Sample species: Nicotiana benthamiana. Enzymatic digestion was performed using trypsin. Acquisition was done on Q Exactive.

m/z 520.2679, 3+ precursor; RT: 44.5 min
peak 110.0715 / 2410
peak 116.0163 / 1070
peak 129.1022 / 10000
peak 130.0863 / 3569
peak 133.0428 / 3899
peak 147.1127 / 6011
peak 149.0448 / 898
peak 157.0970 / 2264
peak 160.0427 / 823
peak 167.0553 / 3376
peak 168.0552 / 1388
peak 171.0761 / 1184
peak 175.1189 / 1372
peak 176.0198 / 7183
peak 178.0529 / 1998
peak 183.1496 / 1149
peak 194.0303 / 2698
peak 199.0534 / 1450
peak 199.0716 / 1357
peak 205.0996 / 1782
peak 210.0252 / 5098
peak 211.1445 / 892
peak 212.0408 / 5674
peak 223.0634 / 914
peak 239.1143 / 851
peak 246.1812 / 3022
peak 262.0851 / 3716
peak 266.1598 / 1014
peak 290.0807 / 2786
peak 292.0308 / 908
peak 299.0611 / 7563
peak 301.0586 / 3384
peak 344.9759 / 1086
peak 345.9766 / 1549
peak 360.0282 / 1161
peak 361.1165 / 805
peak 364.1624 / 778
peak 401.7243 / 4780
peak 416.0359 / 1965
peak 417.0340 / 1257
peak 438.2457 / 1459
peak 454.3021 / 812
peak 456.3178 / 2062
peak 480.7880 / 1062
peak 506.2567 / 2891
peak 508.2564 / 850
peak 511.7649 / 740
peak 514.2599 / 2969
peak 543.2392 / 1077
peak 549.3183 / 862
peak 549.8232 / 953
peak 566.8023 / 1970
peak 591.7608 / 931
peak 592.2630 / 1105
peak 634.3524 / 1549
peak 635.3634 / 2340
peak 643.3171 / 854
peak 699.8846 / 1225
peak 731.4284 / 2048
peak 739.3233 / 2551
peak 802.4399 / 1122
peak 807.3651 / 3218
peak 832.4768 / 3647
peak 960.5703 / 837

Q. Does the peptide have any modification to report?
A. Yes (carbamidomethylation on C1).

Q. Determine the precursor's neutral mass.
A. Neutral mass = 3 × (m/z − 1.00728) = 1557.782 Da.

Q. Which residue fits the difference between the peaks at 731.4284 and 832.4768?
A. The gap equals 101.0484 and corresponds to threonine (T), which has a residue mass of 101.0477.

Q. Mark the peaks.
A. 147.11: y1 +K, 246.18: y2 +V, 456.32: y4 +PI, 731.43: y7 +STS, 832.48: y8 +T, 960.57: y9 +K, 480.79: y9^2, 549.32: y10^2 +H, 635.36: y12^2 +AT, 699.88: y13^2 +E, 290.08: b2 +C[Carbamidomethyl]E, 361.12: b3 +A, 364.16: b6^2 +THK, 129.10: y1-H2O, 130.09: y1-NH3, 543.24: b10-H2O^2, 591.76: b11-H2O^2, 133.04: a1, 262.09: a2, 514.26: prec-H2O^3, 438.25: internal ATHK, 110.07: imm H, 549.82: y10^2 isotope, 592.26: b11-H2O^2 isotope

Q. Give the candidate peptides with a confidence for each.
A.
* C[Carbamidomethyl]EATHKTSTSPIVK 0.99

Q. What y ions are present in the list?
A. y1, y2, y4, y7, y8, y9, y10, y12 and y13.